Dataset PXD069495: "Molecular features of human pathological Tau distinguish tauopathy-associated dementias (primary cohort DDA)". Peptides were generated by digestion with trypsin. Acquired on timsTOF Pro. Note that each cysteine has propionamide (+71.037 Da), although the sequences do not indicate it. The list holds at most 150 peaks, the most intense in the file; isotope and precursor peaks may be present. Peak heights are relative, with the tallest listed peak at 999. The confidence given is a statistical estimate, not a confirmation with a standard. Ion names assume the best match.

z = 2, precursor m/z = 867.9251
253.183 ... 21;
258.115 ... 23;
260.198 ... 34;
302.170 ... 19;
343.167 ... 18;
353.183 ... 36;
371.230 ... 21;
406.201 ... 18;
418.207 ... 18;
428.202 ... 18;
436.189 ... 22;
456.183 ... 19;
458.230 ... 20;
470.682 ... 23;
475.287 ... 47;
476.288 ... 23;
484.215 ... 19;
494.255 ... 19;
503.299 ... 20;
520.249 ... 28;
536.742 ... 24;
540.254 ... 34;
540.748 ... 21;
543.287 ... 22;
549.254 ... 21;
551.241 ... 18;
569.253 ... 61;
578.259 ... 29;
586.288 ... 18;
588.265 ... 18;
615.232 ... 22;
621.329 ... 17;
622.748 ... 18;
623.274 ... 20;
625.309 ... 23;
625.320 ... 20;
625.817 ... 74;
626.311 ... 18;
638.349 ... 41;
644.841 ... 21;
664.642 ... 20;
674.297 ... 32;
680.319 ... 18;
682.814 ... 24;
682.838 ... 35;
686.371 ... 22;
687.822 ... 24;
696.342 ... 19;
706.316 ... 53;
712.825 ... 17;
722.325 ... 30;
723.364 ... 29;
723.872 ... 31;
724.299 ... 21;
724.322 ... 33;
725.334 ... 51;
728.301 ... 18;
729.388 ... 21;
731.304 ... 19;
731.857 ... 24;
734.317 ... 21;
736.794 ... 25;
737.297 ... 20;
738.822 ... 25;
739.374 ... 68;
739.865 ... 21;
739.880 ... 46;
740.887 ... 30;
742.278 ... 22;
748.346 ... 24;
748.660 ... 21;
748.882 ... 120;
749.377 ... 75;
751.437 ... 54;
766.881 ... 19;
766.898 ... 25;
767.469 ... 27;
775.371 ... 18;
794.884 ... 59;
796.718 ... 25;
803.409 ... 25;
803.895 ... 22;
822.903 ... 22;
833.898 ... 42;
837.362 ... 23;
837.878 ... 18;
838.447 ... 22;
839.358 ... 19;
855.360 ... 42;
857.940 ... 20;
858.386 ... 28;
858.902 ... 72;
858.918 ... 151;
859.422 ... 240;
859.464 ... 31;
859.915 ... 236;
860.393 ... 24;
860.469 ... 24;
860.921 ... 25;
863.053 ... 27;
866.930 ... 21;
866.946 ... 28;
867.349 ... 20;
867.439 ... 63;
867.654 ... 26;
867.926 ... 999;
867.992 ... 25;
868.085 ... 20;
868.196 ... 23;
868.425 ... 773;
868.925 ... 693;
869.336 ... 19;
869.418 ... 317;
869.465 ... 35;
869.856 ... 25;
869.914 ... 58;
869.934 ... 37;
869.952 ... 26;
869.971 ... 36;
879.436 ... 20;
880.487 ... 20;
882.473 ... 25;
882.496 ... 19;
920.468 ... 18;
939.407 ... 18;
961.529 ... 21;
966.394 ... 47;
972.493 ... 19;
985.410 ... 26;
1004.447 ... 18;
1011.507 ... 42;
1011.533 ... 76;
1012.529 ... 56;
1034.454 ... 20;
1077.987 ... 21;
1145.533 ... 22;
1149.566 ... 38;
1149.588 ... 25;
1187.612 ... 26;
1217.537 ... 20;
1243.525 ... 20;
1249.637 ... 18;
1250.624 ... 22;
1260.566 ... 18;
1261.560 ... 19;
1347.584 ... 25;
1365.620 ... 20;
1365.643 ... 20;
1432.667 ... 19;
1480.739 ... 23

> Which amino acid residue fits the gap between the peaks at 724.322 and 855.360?
The observed gap, 131.038, agrees with the residue mass of methionine (M), 131.040.

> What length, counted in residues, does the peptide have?
Length: 14 residues.

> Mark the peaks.
mz,ion
260.198,y2+
475.287,y4+
638.349,y5+
751.437,y6+
880.487,y7+
1011.507,y8+
1249.637,y10+
625.320,y10++
682.838,y11++
739.374,y12++
803.409,y13++
724.322,b6+
855.360,b7+
549.254,b9++
1260.566,b10+
1347.584,b11+
674.297,b11++
794.884,b13++
371.230,y3-NH3+
621.329,y5-NH3+
353.183,b3-H2O+
569.253,b5-H2O+
706.316,b6-H2O+
837.362,b7-H2O+
966.394,b8-H2O+
540.254,b9-H2O++
540.748,b9-NH3++
1243.525,b10-NH3+
858.918,parent-H2O++
859.422,parent-NH3++
867.926,parent++
406.201,int. ELY
458.230,int. QLDT
476.288,y4+ isotope
739.880,y12++ isotope
1261.560,b10+ isotope

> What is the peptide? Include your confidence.
  EQLDTHMELYSQLK (confidence 0.99)

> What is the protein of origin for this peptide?
Microtubule-actin cross-linking factor 1, isoforms 6/7 (MACF1, O94854), residues 2497 to 2510.

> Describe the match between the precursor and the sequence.
By calculation the m/z is 867.9220, which means an error of +3.6 ppm.

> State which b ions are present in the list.
b6, b7, b9, b10, b11 and b13.